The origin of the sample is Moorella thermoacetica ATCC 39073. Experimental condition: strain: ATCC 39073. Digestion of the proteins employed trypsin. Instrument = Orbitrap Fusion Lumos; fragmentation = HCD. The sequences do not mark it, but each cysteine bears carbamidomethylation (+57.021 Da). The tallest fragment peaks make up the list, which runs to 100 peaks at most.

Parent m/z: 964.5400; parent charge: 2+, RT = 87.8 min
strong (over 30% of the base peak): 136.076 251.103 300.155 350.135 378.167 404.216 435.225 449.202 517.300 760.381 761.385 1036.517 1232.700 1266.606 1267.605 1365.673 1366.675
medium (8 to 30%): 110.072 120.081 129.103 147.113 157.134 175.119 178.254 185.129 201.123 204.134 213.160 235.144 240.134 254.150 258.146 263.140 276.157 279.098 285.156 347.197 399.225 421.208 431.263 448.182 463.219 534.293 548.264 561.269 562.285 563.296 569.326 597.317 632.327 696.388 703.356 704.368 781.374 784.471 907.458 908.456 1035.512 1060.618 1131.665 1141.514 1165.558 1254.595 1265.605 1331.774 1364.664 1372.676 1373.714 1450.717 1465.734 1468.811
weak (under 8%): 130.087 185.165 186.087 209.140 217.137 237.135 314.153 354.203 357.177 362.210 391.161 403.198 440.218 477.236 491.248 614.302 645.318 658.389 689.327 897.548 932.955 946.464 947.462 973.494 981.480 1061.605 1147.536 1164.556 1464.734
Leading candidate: AAFGLHVTAYLPVGTVGVR - fairly high, 90%
Calculated monoisotopic mass: 1927.0680 Da; Mass error: -1.3 ppm; Matched intensity: 14%; Bond coverage: 8 of 18; Observed mass: 1927.065 Da
Peaks accounted for:
110.07: immonium H
120.08: immonium F
136.08: immonium Y
175.12: y1+
569.33: a6+
597.32: b6+
696.39: b7+
784.47: y8+
897.55: y9+
1060.62: y10+
1131.67: y11+
1232.70: y12+
1331.77: y13+
1468.81: y14+